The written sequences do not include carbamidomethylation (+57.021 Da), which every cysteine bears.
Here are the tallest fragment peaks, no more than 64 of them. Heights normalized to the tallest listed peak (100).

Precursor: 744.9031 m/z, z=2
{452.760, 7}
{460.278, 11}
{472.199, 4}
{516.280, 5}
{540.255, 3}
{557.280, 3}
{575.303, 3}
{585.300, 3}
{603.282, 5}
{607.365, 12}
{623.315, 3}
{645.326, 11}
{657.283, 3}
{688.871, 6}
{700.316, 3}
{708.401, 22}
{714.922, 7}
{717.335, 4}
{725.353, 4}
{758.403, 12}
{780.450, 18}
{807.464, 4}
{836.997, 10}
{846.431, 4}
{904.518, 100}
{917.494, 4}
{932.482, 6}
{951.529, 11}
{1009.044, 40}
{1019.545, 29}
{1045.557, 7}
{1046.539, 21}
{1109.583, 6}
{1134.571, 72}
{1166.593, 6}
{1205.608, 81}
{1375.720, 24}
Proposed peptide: LGLADDPVTFAELK (prob. 0.99)
PTMs: none
Molecular formula: C68H109N15O22
Theoretical neutral mass: 1487.7872 Da
Protein: Chlorophyll a-b binding protein 3, chloroplastic (LHCB3, Q9S7M0)
Species: Arabidopsis thaliana
Cleavage: one end was not made by the enzyme
Order taken from the database: G2-L3, T9-F10, A11-K14
Peak labels:
{452.760, 7} = y8^2
{460.278, 11} = y4
{472.199, 4} = n/a
{516.280, 5} = int PVTFA
{540.255, 3} = n/a
{557.280, 3} = n/a
{575.303, 3} = n/a
{585.300, 3} = n/a
{603.282, 5} = n/a
{607.365, 12} = n/a
{623.315, 3} = n/a
{645.326, 11} = int PVTFAE
{657.283, 3} = n/a
{688.871, 6} = n/a
{700.316, 3} = n/a
{708.401, 22} = y6
{714.922, 7} = n/a
{717.335, 4} = n/a
{725.353, 4} = n/a
{758.403, 12} = n/a
{780.450, 18} = n/a
{807.464, 4} = y7
{836.997, 10} = n/a
{846.431, 4} = n/a
{904.518, 100} = y8
{917.494, 4} = n/a
{932.482, 6} = n/a
{951.529, 11} = n/a
{1009.044, 40} = n/a
{1019.545, 29} = y9
{1045.557, 7} = n/a
{1046.539, 21} = n/a
{1109.583, 6} = n/a
{1134.571, 72} = y10
{1166.593, 6} = n/a
{1205.608, 81} = y11
{1375.720, 24} = y13

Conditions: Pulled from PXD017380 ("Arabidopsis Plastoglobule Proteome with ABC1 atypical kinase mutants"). The sample is from Arabidopsis thaliana. Proteolysis: trypsin. The spectra were recorded on Q Exactive.